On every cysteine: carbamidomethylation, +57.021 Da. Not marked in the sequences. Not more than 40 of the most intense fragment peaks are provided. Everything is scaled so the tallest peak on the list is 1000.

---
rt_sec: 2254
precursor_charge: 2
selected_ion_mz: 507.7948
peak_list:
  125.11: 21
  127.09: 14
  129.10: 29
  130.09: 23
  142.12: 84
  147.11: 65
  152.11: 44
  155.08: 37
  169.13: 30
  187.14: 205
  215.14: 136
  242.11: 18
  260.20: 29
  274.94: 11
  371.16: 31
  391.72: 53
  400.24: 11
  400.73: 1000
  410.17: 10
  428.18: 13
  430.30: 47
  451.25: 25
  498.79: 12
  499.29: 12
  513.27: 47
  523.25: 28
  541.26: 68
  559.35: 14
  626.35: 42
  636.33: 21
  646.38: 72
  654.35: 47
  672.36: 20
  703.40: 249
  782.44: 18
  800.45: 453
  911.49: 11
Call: LTPGSQ[Deamidated]GLLK
Certainty: 99%
Molecular formula: C45H79N11O15
Species: Homo sapiens
Neutral mass: 1013.575 Da
Stretches of unproven order: G7-L8
Peak annotations: {"y1": 147.11, "y2": 260.20, "y4": 430.30, "y5": 559.35, "y6": 646.38, "y7": 703.40, "y8": 800.45, "y8^2": 400.73, "y9^2": 451.25, "b2": 215.14, "y1-18": 129.10, "y1-17": 130.09, "y8-18": 782.44, "y8-18^2": 391.72, "a2": 187.14, "precursor-18^2": 498.79, "int PG-28": 127.09, "int PG": 155.08, "int PGS": 242.11, "int PGSQ[Deamidated]": 371.16, "int PGSQ[Deamidated]G": 428.18, "int PGSQ[Deamidated]GL": 541.26, "precursor-18^2 iso1": 499.29}

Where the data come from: Organism(s): Homo sapiens. Protease for the digest: trypsin. Which fragmentation method? HCD.